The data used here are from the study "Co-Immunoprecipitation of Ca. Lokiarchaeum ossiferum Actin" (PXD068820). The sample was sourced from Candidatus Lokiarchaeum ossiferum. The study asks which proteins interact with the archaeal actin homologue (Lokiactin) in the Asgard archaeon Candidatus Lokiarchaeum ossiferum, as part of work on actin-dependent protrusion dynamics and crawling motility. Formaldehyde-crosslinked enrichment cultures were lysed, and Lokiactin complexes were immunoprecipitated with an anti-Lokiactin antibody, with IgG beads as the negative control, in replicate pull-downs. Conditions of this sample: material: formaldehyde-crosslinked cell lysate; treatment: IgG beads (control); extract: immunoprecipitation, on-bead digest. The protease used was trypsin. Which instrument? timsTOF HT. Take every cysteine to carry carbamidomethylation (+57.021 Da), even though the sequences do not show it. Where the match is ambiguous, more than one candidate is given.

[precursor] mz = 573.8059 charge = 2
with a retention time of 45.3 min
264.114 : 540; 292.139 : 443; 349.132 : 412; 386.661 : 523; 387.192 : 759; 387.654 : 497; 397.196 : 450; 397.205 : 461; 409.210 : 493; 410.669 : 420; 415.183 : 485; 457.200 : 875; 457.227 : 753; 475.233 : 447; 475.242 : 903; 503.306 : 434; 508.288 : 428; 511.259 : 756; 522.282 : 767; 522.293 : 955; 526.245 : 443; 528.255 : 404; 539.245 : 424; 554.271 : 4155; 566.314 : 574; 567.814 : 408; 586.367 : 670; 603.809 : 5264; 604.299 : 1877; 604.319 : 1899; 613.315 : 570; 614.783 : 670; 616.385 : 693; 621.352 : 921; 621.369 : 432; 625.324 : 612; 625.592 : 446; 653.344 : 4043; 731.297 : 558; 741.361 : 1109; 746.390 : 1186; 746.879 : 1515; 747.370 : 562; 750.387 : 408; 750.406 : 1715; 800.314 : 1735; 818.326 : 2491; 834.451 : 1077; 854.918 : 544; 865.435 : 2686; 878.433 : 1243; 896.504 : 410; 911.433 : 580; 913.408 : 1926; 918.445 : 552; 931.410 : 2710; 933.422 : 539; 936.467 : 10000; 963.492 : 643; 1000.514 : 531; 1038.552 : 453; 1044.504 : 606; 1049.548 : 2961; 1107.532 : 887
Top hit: PLADEVLFDK
Estimated confidence: 99%
Molecular formula: C53H83N11O17
Error: +0.4 ppm
Cleavages seen: 8 of 9
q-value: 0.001
Protein match: Tetrahedral aminopeptidase (NEF87_002436, A0ABY6HRL5)
Location: 37-46
Taxon: Candidatus Lokiarchaeum
Observed mass: 1145.597 Da
Annotation: 936.467 [y8] | 1049.548 [y9] | 865.435 [y7] | 750.406 [y6] | 522.293 [y4] | 457.227 [int(DEVL)] | 625.324 [b6] | 918.445 [y8-H2O] | 1000.514 [b9] | 409.210 [y3] | 415.183 [int(ADEV)] | 397.205 [b4] | 526.245 [b5] | 621.369 [y5]